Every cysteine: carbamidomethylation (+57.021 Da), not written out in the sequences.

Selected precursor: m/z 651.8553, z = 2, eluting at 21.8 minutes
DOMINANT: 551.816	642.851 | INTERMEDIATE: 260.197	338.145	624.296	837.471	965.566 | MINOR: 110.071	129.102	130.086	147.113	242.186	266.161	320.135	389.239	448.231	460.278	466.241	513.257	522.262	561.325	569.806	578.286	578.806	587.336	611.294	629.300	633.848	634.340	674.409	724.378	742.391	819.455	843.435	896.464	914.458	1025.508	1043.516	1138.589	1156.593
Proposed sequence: EAHKYITAELK
Chance of being right: 99%
Chemical formula: C59H95N15O18; Theoretical neutral mass: 1301.6980 Da; Error: -1.5 ppm; Bond coverage: 10 of 10
Annotated peaks:
642.85 → precursor-H2O++
551.82 → y9++
837.47 → y7
260.20 → y2
965.57 → y8
338.15 → b3
1043.52 → b9
147.11 → y1
587.34 → y10++
466.24 → b4
674.41 → y6
129.10 → y1-H2O
448.23 → b4-H2O
320.14 → b3-H2O
561.33 → y5
1025.51 → b9-H2O
110.07 → immonium H
266.16 → internal HK
522.26 → b9++
1156.59 → b10
629.30 → b5
578.81 → b10++
611.29 → b5-H2O
742.39 → b6
513.26 → b9-H2O++
843.44 → b7
130.09 → y1-NH3
460.28 → y4
1138.59 → b10-H2O
724.38 → b6-H2O
389.24 → y3
242.19 → y2-H2O
896.46 → b8-H2O
819.46 → y7-H2O

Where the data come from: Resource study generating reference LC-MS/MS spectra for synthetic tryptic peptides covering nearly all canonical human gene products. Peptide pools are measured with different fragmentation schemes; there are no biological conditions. The sample: run type: standard. Fragmentation by HCD. Material: synthetic peptides.